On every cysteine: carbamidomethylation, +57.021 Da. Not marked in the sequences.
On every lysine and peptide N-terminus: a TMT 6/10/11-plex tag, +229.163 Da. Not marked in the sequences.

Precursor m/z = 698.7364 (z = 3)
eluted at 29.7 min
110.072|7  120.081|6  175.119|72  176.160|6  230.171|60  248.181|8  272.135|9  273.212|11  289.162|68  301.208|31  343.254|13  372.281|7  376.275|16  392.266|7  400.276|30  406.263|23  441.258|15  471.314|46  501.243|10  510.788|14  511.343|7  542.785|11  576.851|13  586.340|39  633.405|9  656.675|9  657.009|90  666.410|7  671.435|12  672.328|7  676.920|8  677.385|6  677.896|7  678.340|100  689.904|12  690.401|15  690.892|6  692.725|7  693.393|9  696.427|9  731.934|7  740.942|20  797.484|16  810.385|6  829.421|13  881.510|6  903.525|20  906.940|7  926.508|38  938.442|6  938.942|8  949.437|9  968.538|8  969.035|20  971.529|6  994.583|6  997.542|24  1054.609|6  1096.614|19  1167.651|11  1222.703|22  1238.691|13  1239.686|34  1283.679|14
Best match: SHKPLMLSQLPDNR
ID confidence: 99%
Molecular formula: C86[13C]8H158N24[15N]2O25S
Calculated mass: 2093.1821 Da
Error: +2.5 ppm
Share of listed intensity explained: 31%
Bond coverage: 8 of 13
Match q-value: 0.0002
Neutral mass: 2093.187 Da
Residues whose order the peaks leave open: S1-K3, P4-M6, P11-D12
Peak annotations:
110.072|7[imm H]  120.081|6[?]  175.119|72[y1]  176.160|6[?]  230.171|60[whole tag]  248.181|8[?]  272.135|9[y2-17]  273.212|11[?]  289.162|68[y2]  301.208|31[?]  343.254|13[?]  372.281|7[?]  376.275|16[?]  392.266|7[?]  400.276|30[?]  406.263|23[b3^2+]  441.258|15[?]  471.314|46[?]  501.243|10[y4]  510.788|14[?]  511.343|7[?]  542.785|11[?]  576.851|13[b6^2+]  586.340|39[?]  633.405|9[?]  656.675|9[?]  657.009|90[?]  666.410|7[?]  671.435|12[?]  672.328|7[?]  676.920|8[b8^2+]  677.385|6[?]  677.896|7[?]  678.340|100[?]  689.904|12[?]  690.401|15[?]  690.892|6[?]  692.725|7[parent-18^3+]  693.393|9[?]  696.427|9[?]  731.934|7[b9-18^2+]  740.942|20[b9^2+]  797.484|16[b10^2+]  810.385|6[?]  829.421|13[y7]  881.510|6[?]  903.525|20[b12^2+]  906.940|7[?]  926.508|38[?]  938.442|6[?]  938.942|8[?]  949.437|9[?]  968.538|8[?]  969.035|20[?]  971.529|6[?]  994.583|6[?]  997.542|24[?]  1054.609|6[?]  1096.614|19[?]  1167.651|11[?]  1222.703|22[?]  1238.691|13[?]  1239.686|34[?]  1283.679|14[y11]
Probably co-isolated: AVAPQQGLLDR (2+, m/z 698.91): b2 400.276, b3 471.314, b5 696.427, b7 881.510, y8 926.508, y9 997.542, y10 1096.614, b10 1222.703

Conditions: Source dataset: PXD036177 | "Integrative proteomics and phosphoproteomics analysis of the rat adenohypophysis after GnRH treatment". The analysed material came from Rattus norvegicus. The sample: material: adenohypophysis; multiplexed conditions: negative control and GnRH (gonadorelin) treated. Peptides were produced with trypsin as the protease. Instrument: Q Exactive HF; fragmentation: HCD.